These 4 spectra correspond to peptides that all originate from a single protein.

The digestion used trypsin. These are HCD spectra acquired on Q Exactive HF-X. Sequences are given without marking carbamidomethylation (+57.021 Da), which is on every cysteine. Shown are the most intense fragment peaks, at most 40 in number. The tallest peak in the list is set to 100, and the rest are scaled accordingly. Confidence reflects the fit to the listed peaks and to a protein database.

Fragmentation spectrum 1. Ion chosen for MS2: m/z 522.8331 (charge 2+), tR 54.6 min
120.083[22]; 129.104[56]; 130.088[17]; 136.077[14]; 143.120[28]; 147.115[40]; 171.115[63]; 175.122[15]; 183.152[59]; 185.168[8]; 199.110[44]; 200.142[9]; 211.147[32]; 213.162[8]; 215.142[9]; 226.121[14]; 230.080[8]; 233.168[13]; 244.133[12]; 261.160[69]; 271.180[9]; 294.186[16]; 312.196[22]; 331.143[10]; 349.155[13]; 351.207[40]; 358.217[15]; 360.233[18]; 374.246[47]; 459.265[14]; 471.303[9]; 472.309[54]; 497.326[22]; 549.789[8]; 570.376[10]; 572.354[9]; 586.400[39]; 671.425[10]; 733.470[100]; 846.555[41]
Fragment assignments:
| m/z | ion |
|---|---|
| 147.115 | y1 |
| 261.160 | y2 |
| 374.246 | y3 |
| 586.400 | y5 |
| 733.470 | y6 |
| 846.555 | y7 |
| 472.309 | y8++ |
| 199.110 | b2 |
| 312.196 | b3 |
| 459.265 | b4 |
| 572.354 | b5 |
| 671.425 | b6 |
| 129.104 | y1-H2O |
| 130.088 | y1-NH3 |
| 244.133 | y2-NH3 |
| 294.186 | b3-H2O |
| 171.115 | a2 |
| 183.152 | int. PI-CO |
| 185.168 | int. LV-CO |
| 211.147 | int. PI |
| 213.162 | int. LV |
| 358.217 | int. PIF |
| 360.233 | int. FLV |
| 471.303 | int. PIFL |
| 570.376 | int. PIFLV |
| 120.083 | F immonium |
Hits:
#1 TPIFLVINK	99%

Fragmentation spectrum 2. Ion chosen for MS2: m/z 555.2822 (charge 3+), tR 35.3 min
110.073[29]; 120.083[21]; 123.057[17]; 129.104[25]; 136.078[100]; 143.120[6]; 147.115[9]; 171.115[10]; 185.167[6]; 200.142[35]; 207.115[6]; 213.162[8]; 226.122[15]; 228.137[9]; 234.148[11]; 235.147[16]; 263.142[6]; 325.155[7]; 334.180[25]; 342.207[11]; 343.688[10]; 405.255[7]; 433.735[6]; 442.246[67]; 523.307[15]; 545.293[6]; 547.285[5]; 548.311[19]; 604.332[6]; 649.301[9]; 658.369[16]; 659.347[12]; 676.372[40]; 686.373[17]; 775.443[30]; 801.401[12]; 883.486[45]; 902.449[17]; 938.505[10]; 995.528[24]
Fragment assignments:
| m/z | ion |
|---|---|
| 147.115 | y1 |
| 523.307 | y4 |
| 686.373 | y5 |
| 343.688 | y5++ |
| 801.401 | y6 |
| 902.449 | y7 |
| 649.301 | b5 |
| 325.155 | b5++ |
| 129.104 | y1-H2O |
| 226.122 | b2-H2O |
| 136.078 | Y immonium |
Hits:
#1 DKQNYLTDYGYRK	99%
Apparently also in the isolation window: LGYVQSNISK/2 at m/z 554.81, with b2 171.115, y2 234.148, b3 334.180, y5 548.311, y6 676.372, y7 775.443, y8 938.505, y9 995.528

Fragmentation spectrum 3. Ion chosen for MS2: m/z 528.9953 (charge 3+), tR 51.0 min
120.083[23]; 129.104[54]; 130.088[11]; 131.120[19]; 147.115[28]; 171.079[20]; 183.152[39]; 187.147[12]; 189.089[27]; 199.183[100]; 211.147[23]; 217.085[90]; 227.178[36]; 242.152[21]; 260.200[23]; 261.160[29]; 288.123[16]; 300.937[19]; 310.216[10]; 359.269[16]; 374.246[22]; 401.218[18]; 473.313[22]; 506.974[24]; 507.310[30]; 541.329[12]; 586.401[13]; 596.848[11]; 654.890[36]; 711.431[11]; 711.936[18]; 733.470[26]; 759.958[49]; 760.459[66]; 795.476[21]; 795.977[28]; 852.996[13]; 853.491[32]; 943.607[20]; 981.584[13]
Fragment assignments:
| m/z | ion |
|---|---|
| 147.115 | y1 |
| 261.160 | y2 |
| 374.246 | y3 |
| 473.313 | y4 |
| 586.401 | y5 |
| 733.470 | y6 |
| 943.607 | y8 |
| 242.152 | b2 |
| 129.104 | y1-H2O |
| 130.088 | y1-NH3 |
| 120.083 | F immonium |
Hits:
#1 LQGNKTPIFLVINK	99%

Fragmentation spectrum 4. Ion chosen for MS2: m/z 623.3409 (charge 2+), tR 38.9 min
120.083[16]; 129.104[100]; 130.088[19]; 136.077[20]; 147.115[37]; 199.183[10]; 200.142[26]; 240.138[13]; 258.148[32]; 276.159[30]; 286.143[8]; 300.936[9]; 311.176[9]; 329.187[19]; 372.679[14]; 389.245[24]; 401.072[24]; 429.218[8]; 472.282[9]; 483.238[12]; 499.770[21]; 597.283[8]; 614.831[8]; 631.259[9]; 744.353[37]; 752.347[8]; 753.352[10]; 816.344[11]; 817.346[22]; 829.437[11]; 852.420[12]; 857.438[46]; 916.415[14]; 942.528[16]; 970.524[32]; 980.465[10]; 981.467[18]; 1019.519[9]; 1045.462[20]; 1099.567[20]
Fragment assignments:
| m/z | ion |
|---|---|
| 147.115 | y1 |
| 276.159 | y2 |
| 389.245 | y3 |
| 483.238 | b5 |
| 597.283 | b6 |
| 744.353 | b7 |
| 372.679 | b7++ |
| 857.438 | b8 |
| 429.218 | b8++ |
| 970.524 | b9 |
| 1099.567 | b10 |
| 129.104 | y1-H2O |
| 130.088 | y1-NH3 |
| 258.148 | y2-H2O |
| 829.437 | a8 |
| 942.528 | a9 |
| 614.831 | precursor-NH3++ |
| 120.083 | F immonium |
Hits:
#1 RGPGDNFIIEK	99%

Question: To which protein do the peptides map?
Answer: GTPase Era (era, A0AAW9JWF4, Carnobacterium maltaromaticum).

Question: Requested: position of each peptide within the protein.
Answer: RGPGDNFIIEK (99-109), LQGNKTPIFLVINK (110-123), TPIFLVINK (115-123), DKQNYLTDYGYRK (284-296).

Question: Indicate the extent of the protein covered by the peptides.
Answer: The sequence coverage is 38 of 299 residues, equal to 13%.